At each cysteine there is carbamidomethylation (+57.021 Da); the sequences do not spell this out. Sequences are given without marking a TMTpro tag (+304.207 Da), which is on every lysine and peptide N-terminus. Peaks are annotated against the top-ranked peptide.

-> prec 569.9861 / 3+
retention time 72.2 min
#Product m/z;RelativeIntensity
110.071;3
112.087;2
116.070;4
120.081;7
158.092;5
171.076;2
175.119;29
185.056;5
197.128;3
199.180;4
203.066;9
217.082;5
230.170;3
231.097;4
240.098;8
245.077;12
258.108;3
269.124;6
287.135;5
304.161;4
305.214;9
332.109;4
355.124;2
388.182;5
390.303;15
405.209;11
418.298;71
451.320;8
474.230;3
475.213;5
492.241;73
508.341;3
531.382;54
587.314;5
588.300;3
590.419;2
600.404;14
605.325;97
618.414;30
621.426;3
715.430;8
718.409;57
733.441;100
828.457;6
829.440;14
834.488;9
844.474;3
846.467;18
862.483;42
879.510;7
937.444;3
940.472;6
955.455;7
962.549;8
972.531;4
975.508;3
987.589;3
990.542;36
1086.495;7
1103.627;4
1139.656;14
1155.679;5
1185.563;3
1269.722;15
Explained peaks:
112.087: imm. R-NH3
158.092: y1-NH3
175.119: y1
185.056: int SD-H2O
203.066: int SD
217.082: int DE-CO
231.097: int TE
240.098: int EQ-H2O
245.077: int DE
258.108: int EQ
287.135: y2-NH3
304.161: y2
305.214: whole tag
332.109: int SDE
388.182: y3-NH3
390.303: a1
405.209: y3
418.298: b1
474.230: y4-H2O
475.213: y4-NH3
492.241: y4
531.382: b2
587.314: y5-H2O
588.300: y5-NH3
590.419: a3
600.404: b3-H2O
605.325: y5
618.414: b3
715.430: b4-H2O
718.409: y6
733.441: b4
828.457: y7-H2O
829.440: y7-NH3
834.488: a5
844.474: b5-H2O
846.467: y7
862.483: b5
962.549: a6
972.531: b6-H2O
975.508: y8
990.542: b6
1103.627: b7
Putative IDs:
  ILSDEQLLSTER	almost certain, 99%
Modified residues: only the fixed ones
Chemical formula: C67[13C]7H127N17[15N]2O26
Theoretical neutral mass: 1706.9375 Da
Mass error: -0.6 ppm
Share of listed intensity explained: 87%
Cleavages seen: 11 of 11
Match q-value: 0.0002

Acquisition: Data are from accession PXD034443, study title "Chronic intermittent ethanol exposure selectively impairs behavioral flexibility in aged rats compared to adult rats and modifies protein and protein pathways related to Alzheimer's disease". Derived from Rattus norvegicus. Conditions of this sample: material: hippocampus; time: aged (70 weeks old at start); tmt mix: ethanol gavage and water gavage rats; fraction: 21. Proteins were cut into peptides with trypsin. Tandem mass spectra were obtained on Q Exactive HF.